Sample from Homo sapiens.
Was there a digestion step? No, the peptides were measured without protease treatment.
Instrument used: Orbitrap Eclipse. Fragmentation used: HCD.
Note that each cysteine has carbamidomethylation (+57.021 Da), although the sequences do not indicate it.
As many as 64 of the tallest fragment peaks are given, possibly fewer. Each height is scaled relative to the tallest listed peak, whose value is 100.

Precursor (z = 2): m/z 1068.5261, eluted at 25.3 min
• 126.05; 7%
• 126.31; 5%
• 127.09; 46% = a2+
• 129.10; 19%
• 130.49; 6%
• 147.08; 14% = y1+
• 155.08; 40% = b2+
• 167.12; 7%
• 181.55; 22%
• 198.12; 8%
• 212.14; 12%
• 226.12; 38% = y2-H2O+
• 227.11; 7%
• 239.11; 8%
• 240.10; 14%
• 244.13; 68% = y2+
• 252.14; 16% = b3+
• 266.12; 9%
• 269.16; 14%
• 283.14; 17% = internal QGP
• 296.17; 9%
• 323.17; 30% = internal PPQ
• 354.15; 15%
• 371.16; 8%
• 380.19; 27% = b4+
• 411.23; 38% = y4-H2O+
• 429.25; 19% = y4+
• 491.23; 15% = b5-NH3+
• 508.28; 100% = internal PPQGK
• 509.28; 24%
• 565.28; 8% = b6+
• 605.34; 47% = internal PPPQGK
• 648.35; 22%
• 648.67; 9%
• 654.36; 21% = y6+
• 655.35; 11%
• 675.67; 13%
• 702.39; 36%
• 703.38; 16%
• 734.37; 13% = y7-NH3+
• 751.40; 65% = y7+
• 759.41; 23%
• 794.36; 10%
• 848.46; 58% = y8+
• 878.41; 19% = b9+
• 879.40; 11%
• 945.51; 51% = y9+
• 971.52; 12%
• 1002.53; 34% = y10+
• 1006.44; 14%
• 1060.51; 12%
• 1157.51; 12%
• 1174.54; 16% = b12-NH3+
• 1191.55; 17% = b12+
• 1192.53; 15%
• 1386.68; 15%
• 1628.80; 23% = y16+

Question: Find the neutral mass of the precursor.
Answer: 2135.038 Da, found by subtracting 1.00728 from the m/z and multiplying the difference by 2.

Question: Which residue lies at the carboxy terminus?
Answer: Q = glutamine.

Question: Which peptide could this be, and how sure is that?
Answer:
  GPPQQGGQQQQGPPPPQGKPQ [99%]